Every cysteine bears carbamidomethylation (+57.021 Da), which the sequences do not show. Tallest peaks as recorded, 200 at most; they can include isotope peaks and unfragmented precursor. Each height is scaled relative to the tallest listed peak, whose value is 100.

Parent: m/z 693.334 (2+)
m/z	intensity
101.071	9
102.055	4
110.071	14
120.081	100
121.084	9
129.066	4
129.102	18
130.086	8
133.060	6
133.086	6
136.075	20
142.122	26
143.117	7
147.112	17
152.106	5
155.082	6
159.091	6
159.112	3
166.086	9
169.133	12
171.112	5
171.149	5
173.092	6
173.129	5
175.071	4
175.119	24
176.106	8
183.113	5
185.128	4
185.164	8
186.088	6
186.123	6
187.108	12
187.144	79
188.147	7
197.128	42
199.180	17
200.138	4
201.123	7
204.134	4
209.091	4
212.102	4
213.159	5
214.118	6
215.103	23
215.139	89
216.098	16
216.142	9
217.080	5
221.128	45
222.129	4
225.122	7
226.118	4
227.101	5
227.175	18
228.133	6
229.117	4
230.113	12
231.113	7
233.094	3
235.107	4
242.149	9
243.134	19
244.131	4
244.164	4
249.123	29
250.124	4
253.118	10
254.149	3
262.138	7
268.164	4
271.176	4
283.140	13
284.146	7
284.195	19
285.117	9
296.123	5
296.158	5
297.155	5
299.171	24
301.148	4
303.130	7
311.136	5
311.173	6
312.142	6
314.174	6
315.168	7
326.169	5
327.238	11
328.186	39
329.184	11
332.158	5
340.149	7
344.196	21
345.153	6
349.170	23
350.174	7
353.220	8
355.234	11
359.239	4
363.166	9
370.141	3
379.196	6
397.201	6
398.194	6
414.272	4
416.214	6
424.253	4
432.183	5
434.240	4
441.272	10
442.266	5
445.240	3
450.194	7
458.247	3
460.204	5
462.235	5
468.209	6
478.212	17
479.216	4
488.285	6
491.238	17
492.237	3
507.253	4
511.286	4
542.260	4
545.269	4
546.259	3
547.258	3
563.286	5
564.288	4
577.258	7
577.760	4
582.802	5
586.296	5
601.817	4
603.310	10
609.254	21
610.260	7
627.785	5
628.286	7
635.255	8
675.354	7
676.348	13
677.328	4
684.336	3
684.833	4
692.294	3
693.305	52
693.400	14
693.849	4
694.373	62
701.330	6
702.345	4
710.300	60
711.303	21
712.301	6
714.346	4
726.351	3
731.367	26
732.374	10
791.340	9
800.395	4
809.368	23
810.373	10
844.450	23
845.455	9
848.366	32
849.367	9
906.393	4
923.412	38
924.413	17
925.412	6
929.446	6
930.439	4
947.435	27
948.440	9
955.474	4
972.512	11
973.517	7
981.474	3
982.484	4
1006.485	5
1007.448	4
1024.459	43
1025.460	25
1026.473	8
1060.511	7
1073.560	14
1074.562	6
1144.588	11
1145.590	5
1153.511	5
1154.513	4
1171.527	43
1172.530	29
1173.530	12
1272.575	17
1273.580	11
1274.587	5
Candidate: ITFTNVTMESDK (0.99)
Elemental formula: C59H96N14O22S | Monoisotopic mass: 1384.6544 Da | Explained intensity: 47% | Bonds covered: 11 of 11 | Termini: one end was not made by the enzyme | Residues the ladder does not order: none
Fragment annotation:
ion	m/z
imm. E	102.055
imm. F	120.081
imm. F M+1	121.084
y1-H2O	129.102
y1-NH3	130.086
y1	147.112
internal-VT-CO	173.129
internal-VT-H2O	183.113
internal-NV-CO	186.123
a2	187.144
a2 M+1	188.147
b2-H2O	197.128
internal-VT	201.123
internal-NV	214.118
b2	215.139
internal-TN	216.098
b2 M+1	216.142
internal-ES	217.080
internal-TF-CO	221.128
internal-TF-CO M+1	222.129
internal-TF-H2O	231.113
internal-TM	233.094
y2-H2O	244.131
internal-TF	249.123
internal-TF M+1	250.124
y2	262.138
internal-TNV-H2O	297.155
internal-TNV	315.168
b3-H2O	344.196
internal-FTN-H2O	345.153
y3	349.170
y3 M+1	350.174
internal-FTN	363.166
internal-TNVT	416.214
b4-H2O	445.240
y4-H2O	460.204
internal-FTNV	462.235
y4	478.212
y4 M+1	479.216
y10-H2O++	577.258
y10-H2O++ M+1	577.760
y5	609.254
y5 M+1	610.260
y11-H2O++	627.785
y11-H2O++ M+1	628.286
y6	710.300
y6 M+1	711.303
y6 M+2	712.301
y7	809.368
y7 M+1	810.373
y8-NH3	906.393
y8	923.412
y8 M+1	924.413
y8 M+2	925.412
y9	1024.459
y9 M+1	1025.460
y10-H2O	1153.511
y10-H2O M+1	1154.513
y10	1171.527
y10 M+1	1172.530
y10 M+2	1173.530
y11	1272.575
y11 M+1	1273.580
y11 M+2	1274.587

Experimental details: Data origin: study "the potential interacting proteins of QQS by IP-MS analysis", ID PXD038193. The sample analysed here came from Arabidopsis thaliana. Sample details: material: anthers; time: flower stage 12-15; genotype: wild type; extract: anti-FLAG immunoprecipitation. For digestion, trypsin was used. Spectra from LTQ, fragmentation method HCD.